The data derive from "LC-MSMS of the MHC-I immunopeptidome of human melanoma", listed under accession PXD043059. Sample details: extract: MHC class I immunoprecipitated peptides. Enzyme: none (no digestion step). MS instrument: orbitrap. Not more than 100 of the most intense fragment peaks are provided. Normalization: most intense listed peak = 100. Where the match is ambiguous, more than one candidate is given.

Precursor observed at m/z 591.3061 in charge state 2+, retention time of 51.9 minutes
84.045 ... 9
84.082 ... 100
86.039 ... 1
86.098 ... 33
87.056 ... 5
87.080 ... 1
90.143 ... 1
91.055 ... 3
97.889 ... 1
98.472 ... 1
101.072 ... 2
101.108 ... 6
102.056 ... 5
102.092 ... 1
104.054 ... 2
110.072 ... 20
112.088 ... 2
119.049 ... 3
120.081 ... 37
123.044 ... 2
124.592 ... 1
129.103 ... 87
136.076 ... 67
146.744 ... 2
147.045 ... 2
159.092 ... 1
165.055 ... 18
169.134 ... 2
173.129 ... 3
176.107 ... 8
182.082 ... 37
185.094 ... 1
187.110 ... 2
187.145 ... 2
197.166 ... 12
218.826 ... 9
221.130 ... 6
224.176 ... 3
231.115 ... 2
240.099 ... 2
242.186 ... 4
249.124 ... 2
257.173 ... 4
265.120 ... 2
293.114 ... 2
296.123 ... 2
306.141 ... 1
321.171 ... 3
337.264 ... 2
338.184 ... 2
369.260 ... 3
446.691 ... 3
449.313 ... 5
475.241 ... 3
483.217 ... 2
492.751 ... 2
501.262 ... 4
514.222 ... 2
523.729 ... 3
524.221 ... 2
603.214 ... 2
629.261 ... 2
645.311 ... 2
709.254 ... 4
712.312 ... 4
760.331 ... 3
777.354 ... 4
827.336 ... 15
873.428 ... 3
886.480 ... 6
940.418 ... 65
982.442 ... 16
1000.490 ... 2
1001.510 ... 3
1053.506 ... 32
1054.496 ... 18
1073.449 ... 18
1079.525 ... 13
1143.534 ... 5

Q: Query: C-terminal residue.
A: Tyrosine, written Y.

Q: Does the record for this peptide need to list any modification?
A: No modifications to list.

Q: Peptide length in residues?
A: 9 residues long.

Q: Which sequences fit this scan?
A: KLLDRMENY [99%]

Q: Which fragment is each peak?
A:
Imm-K-NH3: 84.08
Imm-Y: 136.08
y7: 940.42
y1: 182.08
Imm-L/I: 86.10
y8: 1053.51
y6: 827.34
Imm-E-H2O: 84.05
b7: 886.48
a1: 101.11
Imm-N: 87.06
Imm-E: 102.06
b2: 242.19
y5: 712.31
b2-H2O: 224.18
Imm-M: 104.05
Imm-R-NH3: 112.09
y2: 296.12
b3-H2O: 337.26

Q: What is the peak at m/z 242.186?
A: Identity of m/z 242.186: b2 - the first 2 residues (KL), charge 1+.

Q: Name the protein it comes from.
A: Thyrotropin-releasing hormone-degrading ectoenzyme (TRHDE, Q9UKU6), residues 811 to 819.

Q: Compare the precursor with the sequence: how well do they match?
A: Theoretical m/z = 591.3028, thus error = +5.6 ppm.